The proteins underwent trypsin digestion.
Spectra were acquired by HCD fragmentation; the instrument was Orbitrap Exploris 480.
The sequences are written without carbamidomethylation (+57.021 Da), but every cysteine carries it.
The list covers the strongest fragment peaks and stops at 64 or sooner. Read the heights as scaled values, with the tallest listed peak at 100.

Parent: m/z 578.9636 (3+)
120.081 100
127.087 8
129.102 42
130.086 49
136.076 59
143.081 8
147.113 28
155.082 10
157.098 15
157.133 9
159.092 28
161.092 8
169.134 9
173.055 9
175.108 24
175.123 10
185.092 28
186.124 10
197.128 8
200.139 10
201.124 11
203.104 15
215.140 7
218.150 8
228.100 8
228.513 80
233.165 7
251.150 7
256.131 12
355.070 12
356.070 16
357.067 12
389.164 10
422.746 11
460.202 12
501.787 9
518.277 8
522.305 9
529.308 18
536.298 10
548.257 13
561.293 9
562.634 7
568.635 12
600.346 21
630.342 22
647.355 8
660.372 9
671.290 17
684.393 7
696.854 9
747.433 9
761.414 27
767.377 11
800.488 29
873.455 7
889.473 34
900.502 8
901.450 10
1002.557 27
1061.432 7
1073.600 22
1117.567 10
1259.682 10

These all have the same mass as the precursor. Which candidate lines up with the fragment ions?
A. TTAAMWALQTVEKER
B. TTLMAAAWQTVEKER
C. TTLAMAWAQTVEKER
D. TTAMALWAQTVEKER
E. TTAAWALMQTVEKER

Candidate A: TTAAMWALQTVEKER.

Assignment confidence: secure
Identified fragments: 561.293: y4, 660.372: y5, 761.414: y6, 889.473: y7, 1002.557: y8, 501.787: y8(2+), 1073.600: y9, 1259.682: y10, 630.342: y10(2+), 203.104: b2, 185.092: b2-H2O, 256.131: b3-H2O, 175.108: a2, 389.164: int AMW, 460.202: int AAMW, 159.092: imm(W)